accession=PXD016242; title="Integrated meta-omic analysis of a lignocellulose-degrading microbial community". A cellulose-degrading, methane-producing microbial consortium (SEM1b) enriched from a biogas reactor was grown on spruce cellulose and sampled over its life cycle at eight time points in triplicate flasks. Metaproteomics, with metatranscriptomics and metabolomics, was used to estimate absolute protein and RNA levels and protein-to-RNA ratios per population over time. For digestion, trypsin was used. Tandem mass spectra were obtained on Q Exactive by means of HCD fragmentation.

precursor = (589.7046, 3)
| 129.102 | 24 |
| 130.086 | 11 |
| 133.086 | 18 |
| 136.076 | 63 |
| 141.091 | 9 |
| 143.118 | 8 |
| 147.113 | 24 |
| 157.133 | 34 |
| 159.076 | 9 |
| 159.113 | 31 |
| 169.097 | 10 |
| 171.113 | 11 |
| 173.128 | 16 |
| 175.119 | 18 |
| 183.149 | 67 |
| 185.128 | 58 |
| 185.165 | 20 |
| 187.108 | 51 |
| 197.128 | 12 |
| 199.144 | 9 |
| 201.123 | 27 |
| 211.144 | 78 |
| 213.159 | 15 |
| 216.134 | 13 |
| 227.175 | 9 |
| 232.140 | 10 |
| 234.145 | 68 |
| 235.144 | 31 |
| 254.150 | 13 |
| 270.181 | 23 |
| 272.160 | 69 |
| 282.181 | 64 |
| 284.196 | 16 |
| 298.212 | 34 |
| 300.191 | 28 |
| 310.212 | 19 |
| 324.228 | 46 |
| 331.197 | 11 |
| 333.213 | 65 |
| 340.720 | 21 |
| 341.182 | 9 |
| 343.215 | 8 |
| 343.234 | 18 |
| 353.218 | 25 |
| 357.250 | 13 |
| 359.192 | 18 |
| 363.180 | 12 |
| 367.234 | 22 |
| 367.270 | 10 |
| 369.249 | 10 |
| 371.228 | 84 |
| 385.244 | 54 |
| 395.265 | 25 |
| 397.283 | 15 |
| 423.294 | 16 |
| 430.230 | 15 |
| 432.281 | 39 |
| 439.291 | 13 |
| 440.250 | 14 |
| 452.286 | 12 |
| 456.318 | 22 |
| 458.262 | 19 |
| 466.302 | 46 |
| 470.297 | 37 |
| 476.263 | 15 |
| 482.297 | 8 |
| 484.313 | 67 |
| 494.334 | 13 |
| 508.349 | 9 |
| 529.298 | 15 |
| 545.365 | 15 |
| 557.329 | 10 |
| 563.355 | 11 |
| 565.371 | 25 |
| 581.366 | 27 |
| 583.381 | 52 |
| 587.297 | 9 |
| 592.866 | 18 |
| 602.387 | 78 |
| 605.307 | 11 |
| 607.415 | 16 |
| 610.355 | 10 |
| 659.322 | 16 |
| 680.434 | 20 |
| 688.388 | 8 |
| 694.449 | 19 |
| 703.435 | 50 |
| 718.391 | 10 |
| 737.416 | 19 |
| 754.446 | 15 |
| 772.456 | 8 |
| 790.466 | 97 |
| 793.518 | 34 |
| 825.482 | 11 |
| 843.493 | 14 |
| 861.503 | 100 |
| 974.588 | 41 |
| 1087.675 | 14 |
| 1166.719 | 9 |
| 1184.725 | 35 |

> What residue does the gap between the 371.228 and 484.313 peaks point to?
The observed gap, 113.085, agrees with the residue mass of leucine or isoleucine (L/I), 113.084.

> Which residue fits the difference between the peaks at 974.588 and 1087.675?
The spacing of 113.087 matches leucine or isoleucine (L/I), whose residue mass is 113.084.

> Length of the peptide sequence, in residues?
18 residues in total.

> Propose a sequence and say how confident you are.
VSLAIVPLLASTGLVVSK, probability 0.99

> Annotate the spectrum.
129.102 y1-H2O, 130.086 y1-NH3, 143.118 int. GL-CO, 147.113 y1, 157.133 int. LA-CO, 159.076 int. AS, 159.113 a2, 169.097 b2-H2O, 171.113 int. GL, 173.128 int. SL-CO, 183.149 int. PL-CO, 185.128 int. LA, 185.165 int. IV-CO, 187.108 b2, 197.128 int. VP, 199.144 int. VV, 201.123 int. SL, 211.144 int. PL, 213.159 int. IV, 216.134 y2-H2O, 227.175 int. LL, 234.145 y2, 254.150 int. SLA-H2O, 270.181 int. GLV, 272.160 int. SLA, 282.181 b3-H2O, 284.196 int. AIV, 298.212 int. LAI, 300.191 b3, 310.212 int. IVP, 324.228 int. PLL, 333.213 y3, 343.215 y7-H2O++, 343.234 a4, 353.218 b4-H2O, 359.192 int. STGL, 369.249 int. GLVV, 371.228 b4, 385.244 int. SLAI, 395.265 int. PLLA, 397.283 int. LAIV, 423.294 int. IVPL, 432.281 y4, 456.318 a5, 466.302 b5-H2O, 482.297 int. PLLAS, 484.313 b5, 545.365 y5, 565.371 b6-H2O, 583.381 b6, 592.866 y12++, 602.387 y6, 680.434 b7, 703.435 y7, 772.456 y8-H2O, 790.466 y8, 793.518 b8, 843.493 y9-H2O, 861.503 y9, 974.588 y10, 1087.675 y11, 1166.719 y12-H2O, 1184.725 y12

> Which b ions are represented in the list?
b2, b3, b4, b5, b6, b7 and b8.